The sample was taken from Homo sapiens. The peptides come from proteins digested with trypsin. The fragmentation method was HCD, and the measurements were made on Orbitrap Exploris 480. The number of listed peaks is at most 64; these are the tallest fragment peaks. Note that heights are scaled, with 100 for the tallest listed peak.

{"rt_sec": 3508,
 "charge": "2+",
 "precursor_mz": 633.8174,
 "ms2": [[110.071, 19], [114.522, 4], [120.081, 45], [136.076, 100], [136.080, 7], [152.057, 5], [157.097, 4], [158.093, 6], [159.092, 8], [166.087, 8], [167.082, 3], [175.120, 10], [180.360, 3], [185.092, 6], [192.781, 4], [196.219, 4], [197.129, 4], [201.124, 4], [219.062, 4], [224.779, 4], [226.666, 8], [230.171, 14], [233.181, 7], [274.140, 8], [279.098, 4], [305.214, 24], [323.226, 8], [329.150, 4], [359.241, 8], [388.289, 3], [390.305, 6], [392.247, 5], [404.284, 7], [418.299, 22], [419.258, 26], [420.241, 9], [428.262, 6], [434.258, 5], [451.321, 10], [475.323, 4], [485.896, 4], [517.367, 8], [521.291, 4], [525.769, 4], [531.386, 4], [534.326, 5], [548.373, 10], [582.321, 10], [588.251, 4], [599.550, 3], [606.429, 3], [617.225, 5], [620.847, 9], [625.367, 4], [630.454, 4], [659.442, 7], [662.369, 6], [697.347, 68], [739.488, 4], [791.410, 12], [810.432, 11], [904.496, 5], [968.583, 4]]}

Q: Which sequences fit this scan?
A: [TMTpro]-NYDIQYF
Confidence: 95%
Also possible: -

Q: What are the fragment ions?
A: immonium Y at 136.076, b3 at 697.347, immonium F at 120.081, b1 at 419.258, whole tag at 305.214, b4 at 810.432, b2 at 582.321, y1 at 166.087, y2 at 329.150, internal YD at 279.098

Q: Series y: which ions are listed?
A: y1 and y2.

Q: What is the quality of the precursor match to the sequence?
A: A theoretical m/z of 633.8199 puts the error at -4.0 ppm.

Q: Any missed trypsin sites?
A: No, none.

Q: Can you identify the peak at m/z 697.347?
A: Peak m/z 697.347 -> b3: the first 3 residues (NYD), charge 1+.